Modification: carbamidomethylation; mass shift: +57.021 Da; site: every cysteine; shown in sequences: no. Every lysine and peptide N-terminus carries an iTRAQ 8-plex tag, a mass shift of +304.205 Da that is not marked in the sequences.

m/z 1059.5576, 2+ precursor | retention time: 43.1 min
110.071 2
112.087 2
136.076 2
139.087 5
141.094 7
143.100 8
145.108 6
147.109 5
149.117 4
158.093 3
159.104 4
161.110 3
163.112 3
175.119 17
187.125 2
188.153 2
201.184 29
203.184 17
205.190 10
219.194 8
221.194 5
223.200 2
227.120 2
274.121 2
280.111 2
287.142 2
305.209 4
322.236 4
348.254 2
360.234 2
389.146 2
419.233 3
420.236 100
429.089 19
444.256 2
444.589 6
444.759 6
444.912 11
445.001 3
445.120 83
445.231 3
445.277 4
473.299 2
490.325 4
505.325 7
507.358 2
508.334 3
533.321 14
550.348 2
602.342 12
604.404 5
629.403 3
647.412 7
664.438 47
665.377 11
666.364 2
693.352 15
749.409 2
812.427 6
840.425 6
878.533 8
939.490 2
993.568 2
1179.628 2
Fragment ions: y1+ (175.119), y3+ (664.438), y5+ (878.533), y6+ (993.568), y8+ (1179.628), b1+ (420.236), b2+ (533.321), b3+ (693.352), b4+ (840.425), b5+ (939.490), y1-NH3+ (158.093), y3-NH3+ (647.412), a2+ (505.325), a4+ (812.427), internal-LC (274.121), internal-GK (490.325), imm R-NH3 (112.087), intact tag (305.209)
Possible identities:
#1 DLCFVGEDVDGKR: high
Modified residues: only the fixed ones
Calculated monoisotopic mass: 2117.1037 Da
Intensity explained: 43%
Bonds covered: 9 of 12
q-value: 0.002
Measured neutral mass: 2117.101 Da

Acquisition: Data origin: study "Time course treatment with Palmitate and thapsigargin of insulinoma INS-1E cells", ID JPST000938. Derived from Rattus rattus. Protein cleavage by trypsin. Mass spectrometer: LTQ Orbitrap Velos. Fragmentation method: HCD.